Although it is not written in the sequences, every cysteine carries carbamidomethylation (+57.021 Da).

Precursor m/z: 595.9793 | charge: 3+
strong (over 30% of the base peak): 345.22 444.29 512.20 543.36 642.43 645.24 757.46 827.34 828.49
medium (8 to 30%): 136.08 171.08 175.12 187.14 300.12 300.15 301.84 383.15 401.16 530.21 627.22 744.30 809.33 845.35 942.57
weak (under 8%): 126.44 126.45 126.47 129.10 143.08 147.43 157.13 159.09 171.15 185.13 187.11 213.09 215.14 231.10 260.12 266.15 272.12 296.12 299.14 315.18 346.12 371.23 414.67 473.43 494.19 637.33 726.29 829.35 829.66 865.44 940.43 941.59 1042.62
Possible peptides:
- (+26)-SGETEDVTIADVVVGIR	90%
Monoisotopic mass: 1784.9156 Da
Precursor error: +0.3 ppm
Bond coverage: 14 of 16
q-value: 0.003
From protein: Enolase (SMACR_00379, A0A8S8ZQ61)
Species: Sordaria macrospora
Neutral mass: 1784.916 Da
Assignments: 143.08 [a2], 157.13 [internal-IA-28], 171.08 [b2], 175.12 [y1], 185.13 [internal-IA], 187.14 [internal-TI-28], 213.09 [internal-ET-18], 215.14 [internal-TI], 231.10 [internal-ET], 272.12 [a3], 300.12 [b3], 300.15 [internal-IAD], 345.22 [y3], 346.12 [internal-TED], 383.15 [b4-18], 401.16 [b4], 444.29 [y4], 512.20 [b5-18], 530.21 [b5], 543.36 [y5], 627.22 [b6-18], 642.43 [y6], 645.24 [b6], 726.29 [b7-18], 744.30 [b7], 757.46 [y7], 827.34 [b8-18], 828.49 [y8], 845.35 [b8], 940.43 [b9-18], 941.59 [y9], 1042.62 [y10]

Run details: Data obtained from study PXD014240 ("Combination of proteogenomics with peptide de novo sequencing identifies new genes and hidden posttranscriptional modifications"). The sample was obtained from Sordaria macrospora. The sample: strain: R19027 (wild type); genotype: wild type; genome: PRJNA391581; material: mycelium; time: 7 days; medium: BMM liquid medium; method: trypsin digestion, pH 8. The sample was digested using trypsin.